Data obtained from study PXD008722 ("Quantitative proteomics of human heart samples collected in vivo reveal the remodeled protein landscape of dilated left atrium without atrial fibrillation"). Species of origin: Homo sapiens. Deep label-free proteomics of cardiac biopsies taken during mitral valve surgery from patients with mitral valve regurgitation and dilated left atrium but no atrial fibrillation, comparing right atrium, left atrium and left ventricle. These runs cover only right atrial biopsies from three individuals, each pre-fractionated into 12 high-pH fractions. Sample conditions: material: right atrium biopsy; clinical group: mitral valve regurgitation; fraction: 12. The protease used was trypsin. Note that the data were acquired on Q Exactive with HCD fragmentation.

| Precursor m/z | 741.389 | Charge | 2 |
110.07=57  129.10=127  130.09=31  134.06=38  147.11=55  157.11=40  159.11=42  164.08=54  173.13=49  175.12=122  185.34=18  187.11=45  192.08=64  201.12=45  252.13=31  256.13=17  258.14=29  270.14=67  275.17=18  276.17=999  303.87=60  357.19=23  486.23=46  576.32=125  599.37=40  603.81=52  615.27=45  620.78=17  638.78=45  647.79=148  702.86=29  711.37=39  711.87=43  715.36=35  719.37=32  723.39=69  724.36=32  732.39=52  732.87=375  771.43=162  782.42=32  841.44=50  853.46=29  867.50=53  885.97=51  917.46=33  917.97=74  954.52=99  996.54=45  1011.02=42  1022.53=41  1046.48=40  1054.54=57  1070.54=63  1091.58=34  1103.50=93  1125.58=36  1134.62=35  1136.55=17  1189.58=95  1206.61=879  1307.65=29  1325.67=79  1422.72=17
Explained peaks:
- 276.17: y2
- 1206.61: b10
- 732.87: prec-NH3²⁺
- 175.12: y1
- 954.52: b8
- 1189.58: b10-NH3
- 1325.67: y11
- 110.07: immonium H
- 867.50: y7
- 732.39: prec-H2O²⁺
- 603.81: b10²⁺
- 841.44: b7
- 486.23: b4
- 615.27: b5
- 996.54: y8
- 157.11: y1-H2O
- 1125.58: y9
- 1091.58: b9
- 1307.65: b11
- 357.19: b3
Proposed sequence: RAEEELLLHDTR
Certainty: 0.99
Modifications: none
Elemental formula: C62H104N20O22
Share of listed intensity explained: 59%
Backbone bonds with an ion: 9 of 11
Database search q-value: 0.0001
Source protein: Protein phosphatase 1 regulatory subunit 12C (PPP1R12C, Q9BZL4)
Position in protein: 199-210
Species: Homo sapiens
Residues whose order the peaks leave open: A2-E3